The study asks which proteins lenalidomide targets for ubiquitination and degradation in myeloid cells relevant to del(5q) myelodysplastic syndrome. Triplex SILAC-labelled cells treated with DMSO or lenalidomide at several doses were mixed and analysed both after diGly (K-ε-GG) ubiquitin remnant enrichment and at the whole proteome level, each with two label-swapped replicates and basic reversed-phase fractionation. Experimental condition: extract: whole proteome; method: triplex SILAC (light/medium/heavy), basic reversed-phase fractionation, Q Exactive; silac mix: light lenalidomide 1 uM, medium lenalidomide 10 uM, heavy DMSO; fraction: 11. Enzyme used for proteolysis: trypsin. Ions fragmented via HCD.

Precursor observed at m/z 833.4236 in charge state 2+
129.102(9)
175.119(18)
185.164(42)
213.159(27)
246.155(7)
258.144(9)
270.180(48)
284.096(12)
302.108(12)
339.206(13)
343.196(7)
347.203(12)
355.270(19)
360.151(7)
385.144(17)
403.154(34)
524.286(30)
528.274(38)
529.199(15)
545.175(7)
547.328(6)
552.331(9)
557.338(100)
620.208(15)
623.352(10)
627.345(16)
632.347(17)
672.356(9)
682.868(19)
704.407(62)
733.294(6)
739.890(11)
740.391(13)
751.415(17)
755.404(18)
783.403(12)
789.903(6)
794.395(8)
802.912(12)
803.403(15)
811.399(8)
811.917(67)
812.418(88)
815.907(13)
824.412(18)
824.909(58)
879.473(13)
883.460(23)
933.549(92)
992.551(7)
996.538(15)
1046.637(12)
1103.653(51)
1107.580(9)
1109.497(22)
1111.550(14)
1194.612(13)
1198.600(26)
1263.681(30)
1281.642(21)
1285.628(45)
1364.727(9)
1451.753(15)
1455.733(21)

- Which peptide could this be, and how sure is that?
  [Carbamyl]-GSNTC[Carbamidomethyl]GITKFPLTAR - almost certain, 99%

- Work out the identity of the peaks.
  y1 175.119
y2 246.155
b3-H2O 284.096
b3 302.108
y3 347.203
b4-H2O 385.144
b4 403.154
b5-H2O 545.175
y10^2 552.331
y5 557.338
b6 620.208
y11^2 632.347
y12^2 682.868
y6 704.407
b7 733.294
y13^2 739.890
y13^2 iso1 740.391
y14^2 783.403
parent-H2O^2 824.412
parent-NH3^2 824.909
y8 933.549
y9 1046.637
y10 1103.653
b10 1109.497
y11 1263.681
y12 1364.727

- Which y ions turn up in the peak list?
  y1, y2, y3, y5, y6, y8, y9, y10, y11, y12, y13 and y14.

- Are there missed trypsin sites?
  Number missed: 1, directly after K9.

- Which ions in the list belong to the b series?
  b3, b4, b6, b7 and b10.